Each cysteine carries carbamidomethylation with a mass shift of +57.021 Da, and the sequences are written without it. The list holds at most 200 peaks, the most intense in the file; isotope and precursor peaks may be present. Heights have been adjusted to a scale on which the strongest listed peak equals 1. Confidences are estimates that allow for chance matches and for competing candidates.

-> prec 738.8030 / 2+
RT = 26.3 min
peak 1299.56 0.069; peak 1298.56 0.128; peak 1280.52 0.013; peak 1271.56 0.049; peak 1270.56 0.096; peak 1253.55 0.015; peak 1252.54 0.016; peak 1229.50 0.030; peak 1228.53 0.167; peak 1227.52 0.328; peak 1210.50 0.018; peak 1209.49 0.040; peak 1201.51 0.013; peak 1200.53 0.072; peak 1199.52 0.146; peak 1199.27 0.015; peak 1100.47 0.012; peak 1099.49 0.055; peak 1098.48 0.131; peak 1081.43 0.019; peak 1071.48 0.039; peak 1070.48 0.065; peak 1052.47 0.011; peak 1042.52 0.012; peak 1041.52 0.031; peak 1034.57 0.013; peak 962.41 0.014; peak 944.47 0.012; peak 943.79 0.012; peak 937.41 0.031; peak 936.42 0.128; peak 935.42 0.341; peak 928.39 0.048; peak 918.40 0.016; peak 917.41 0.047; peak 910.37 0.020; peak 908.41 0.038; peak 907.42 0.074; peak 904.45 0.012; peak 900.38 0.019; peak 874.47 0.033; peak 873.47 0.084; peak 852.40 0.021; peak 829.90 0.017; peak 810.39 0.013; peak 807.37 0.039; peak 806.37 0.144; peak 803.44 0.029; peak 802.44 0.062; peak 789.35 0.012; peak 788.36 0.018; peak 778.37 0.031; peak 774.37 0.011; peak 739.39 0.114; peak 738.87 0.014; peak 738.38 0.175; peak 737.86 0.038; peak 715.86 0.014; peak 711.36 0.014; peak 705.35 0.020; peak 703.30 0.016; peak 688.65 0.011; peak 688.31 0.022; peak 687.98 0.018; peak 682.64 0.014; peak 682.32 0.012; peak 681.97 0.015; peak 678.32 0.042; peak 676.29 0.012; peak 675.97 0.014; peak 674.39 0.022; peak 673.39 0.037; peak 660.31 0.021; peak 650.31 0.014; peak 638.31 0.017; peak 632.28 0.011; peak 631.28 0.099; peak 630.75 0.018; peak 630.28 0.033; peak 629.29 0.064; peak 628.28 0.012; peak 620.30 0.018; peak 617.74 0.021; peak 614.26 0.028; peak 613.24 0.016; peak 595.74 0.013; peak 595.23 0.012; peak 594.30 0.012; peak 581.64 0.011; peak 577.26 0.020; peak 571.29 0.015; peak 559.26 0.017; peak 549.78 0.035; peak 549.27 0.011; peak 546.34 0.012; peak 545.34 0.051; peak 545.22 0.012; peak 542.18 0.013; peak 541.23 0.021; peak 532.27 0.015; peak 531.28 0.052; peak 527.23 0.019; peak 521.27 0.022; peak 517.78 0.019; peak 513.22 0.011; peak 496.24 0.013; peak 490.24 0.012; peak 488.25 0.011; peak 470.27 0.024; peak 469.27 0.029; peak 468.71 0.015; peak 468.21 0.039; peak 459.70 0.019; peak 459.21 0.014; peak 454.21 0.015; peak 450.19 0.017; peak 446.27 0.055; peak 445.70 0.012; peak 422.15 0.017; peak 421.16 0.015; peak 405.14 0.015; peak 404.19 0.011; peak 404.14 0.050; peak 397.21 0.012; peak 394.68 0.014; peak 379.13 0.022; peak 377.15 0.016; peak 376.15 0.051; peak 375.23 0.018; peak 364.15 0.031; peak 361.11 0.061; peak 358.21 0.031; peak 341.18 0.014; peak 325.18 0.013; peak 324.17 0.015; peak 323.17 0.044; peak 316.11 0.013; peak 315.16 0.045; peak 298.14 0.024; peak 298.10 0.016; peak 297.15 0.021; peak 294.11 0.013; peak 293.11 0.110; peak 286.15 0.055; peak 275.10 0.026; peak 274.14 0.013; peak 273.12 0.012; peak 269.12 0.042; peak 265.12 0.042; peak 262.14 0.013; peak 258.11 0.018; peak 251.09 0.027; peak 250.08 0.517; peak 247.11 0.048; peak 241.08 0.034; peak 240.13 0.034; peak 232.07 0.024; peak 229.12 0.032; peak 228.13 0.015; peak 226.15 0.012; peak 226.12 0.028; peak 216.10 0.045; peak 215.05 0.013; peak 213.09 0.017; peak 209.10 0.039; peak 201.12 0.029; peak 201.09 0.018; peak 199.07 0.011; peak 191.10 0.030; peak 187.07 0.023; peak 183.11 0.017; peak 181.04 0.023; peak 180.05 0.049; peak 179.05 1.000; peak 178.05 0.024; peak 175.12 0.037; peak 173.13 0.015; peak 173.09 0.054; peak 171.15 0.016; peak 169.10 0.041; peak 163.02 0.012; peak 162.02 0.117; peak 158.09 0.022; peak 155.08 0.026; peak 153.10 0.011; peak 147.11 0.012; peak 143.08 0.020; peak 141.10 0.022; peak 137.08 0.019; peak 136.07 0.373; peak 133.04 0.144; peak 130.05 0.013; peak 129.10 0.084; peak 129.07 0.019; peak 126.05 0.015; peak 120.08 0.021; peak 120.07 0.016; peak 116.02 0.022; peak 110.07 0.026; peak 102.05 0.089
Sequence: ERFGSTQEYEAC
Match confidence: confident, 99%
Other possibilities: none
Modifications: only the fixed ones; Calculated mass: 1475.5987 Da; Intensity explained: 59%; Cleavages seen: 9 of 11; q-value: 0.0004; Source protein: Multifunctional protein CAD (CAD, P27708); Location: 2150-2161; Species: Homo sapiens
Fragment ions:
m/z 179.05: y1
m/z 250.08: y2
m/z 136.07: imm Y
m/z 935.42: b8
m/z 1227.52: b10
m/z 1228.53: b10+i
m/z 1199.52: a10
m/z 133.04: imm C(cam)
m/z 806.37: b7
m/z 1098.48: b9
m/z 936.42: b8+i
m/z 1298.56: b11
m/z 293.11: internal-EY
m/z 1270.56: a11
m/z 102.05: a1
m/z 907.42: a8
m/z 1200.53: a10+i
m/z 1299.56: b11+i
m/z 1070.48: a9
m/z 361.11: y3-18
m/z 286.15: b2
m/z 173.09: internal-EA-28
m/z 404.14: internal-EYE-18
m/z 180.05: y1+i
m/z 1271.56: a11+i
m/z 917.41: b8-18
m/z 269.12: b2-17
m/z 678.32: b6
m/z 265.12: internal-EY-28
m/z 1071.48: a9+i
m/z 807.37: b7+i
m/z 468.21: b8^2
m/z 364.15: internal-YEA
m/z 614.26: b10^2
m/z 251.09: y2+i
m/z 275.10: internal-EY-18
m/z 232.07: y2-18
m/z 379.13: y3
m/z 120.08: imm F
m/z 541.23: b9-17^2
m/z 577.26: b5
m/z 459.70: b8-17^2
m/z 137.08: imm Y+i
m/z 788.36: b7-18
m/z 258.11: internal-QE
m/z 201.09: internal-EA
m/z 422.15: internal-EYE
m/z 559.26: b5-18
m/z 918.40: b8-17
m/z 468.71: b8^2+i
m/z 405.14: internal-EYE-18+i
m/z 394.68: b7-18^2
m/z 459.21: b8-18^2
m/z 294.11: internal-EY+i
m/z 542.18: y4
m/z 490.24: b4
m/z 789.35: b7-17

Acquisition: The biological source of the sample is Homo sapiens. Proteolysis: trypsin. The fragmentation method was HCD, and the measurements were made on Q Exactive.